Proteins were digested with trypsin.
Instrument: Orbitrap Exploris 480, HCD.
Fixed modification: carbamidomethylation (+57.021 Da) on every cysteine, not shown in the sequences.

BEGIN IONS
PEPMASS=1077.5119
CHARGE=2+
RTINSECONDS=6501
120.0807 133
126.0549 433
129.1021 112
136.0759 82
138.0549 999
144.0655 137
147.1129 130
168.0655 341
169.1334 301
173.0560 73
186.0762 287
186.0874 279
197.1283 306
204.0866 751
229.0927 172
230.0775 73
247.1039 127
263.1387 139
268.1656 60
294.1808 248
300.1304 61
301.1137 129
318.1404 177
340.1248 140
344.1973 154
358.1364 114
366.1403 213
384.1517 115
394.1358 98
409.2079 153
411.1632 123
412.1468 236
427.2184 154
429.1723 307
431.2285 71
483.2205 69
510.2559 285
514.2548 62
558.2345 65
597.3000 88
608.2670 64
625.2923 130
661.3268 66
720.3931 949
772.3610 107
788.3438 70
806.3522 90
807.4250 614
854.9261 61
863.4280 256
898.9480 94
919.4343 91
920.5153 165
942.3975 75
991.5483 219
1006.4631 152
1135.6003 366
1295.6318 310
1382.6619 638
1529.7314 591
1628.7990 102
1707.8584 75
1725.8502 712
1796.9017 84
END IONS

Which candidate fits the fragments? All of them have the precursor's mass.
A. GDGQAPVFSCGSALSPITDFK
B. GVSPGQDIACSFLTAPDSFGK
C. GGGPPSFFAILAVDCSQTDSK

(A)
Series b and y, matched ions: 23 for A, 1 for B and 1 for C.

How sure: 0.99
Ion assignments: y1 (147.1129) | y2 (294.1808) | y3 (409.2079) | y4 (510.2559) | y6 (720.3931) | y7 (807.4250) | y8 (920.5153) | y9 (991.5483) | y11 (1135.6003) | y12 (1295.6318) | y13 (1382.6619) | y14 (1529.7314) | y15 (1628.7990) | y16 (1725.8502) | y16 2+ (863.4280) | y17 (1796.9017) | y17 2+ (898.9480) | b2 (173.0560) | b3 (230.0775) | b4 (358.1364) | b5 (429.1723) | b7 (625.2923) | b8 (772.3610) | y1-H2O (129.1021) | b4-H2O (340.1248) | b5-H2O (411.1632) | b5-NH3 (412.1468) | b7-NH3 (608.2670) | a7 (597.3000) | internal PV-CO (169.1334) | internal GQ (186.0874) | internal PV (197.1283) | internal APV (268.1656) | internal DGQ (301.1137) | internal PVF (344.1973) | internal PITD (427.2184) | internal PVFS (431.2285) | imm. F (120.0807)